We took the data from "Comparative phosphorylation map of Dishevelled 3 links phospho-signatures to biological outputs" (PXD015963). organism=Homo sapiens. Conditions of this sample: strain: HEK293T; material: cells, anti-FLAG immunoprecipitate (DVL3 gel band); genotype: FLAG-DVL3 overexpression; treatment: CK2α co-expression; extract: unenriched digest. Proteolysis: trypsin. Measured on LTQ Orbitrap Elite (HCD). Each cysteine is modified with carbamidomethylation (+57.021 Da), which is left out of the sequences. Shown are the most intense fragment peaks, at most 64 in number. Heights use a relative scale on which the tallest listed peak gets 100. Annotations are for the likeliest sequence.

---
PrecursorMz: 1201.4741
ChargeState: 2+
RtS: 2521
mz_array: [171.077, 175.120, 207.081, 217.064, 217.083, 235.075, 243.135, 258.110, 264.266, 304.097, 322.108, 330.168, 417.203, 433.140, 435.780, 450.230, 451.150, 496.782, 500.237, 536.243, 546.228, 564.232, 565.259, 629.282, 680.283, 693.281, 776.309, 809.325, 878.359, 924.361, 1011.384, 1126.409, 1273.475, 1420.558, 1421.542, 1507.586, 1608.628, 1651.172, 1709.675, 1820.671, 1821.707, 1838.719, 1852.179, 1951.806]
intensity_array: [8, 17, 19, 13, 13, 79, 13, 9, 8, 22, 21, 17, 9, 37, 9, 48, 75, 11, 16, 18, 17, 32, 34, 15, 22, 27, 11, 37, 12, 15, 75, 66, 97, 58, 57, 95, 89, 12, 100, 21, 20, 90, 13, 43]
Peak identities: {"1709.68": "y15", "1273.48": "y11", "1507.59": "y13", "1838.72": "y16", "1608.63": "y14", "235.08": "b2", "451.15": "b4", "1011.38": "y9", "1126.41": "y10", "1420.56": "y12", "450.23": "y4", "1951.81": "y17", "433.14": "b4-H2O", "809.33": "y7", "565.26": "y5", "564.23": "b5", "693.28": "b6", "304.10": "b3-H2O", "680.28": "y6", "322.11": "b3", "1821.71": "y16-NH3", "207.08": "a2", "330.17": "internal SEL", "175.12": "y1", "546.23": "b5-H2O", "500.24": "b5-CH4SO", "924.36": "y8", "217.06": "b2-H2O", "243.14": "internal EL", "217.08": "internal SE", "776.31": "b7-H2O", "258.11": "b3-CH4SO", "171.08": "b2-CH4SO"}
Call: M[Oxidation]SSELETTSFFDSDEDDSTSR
Reliability: near certain
Modifications: oxidation on M1
Error: -2.1 ppm
Bond coverage: 17 of 20
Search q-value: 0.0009
Protein: Segment polarity protein dishevelled homolog DVL-3 (DVL3, Q92997)
Protein positions: 180-200
Protein's organism: Homo sapiens
Precursor neutral mass: 2400.934 Da
Specificity: one end was not made by the enzyme
Residues whose order the peaks leave open: M1-S2, S18-S20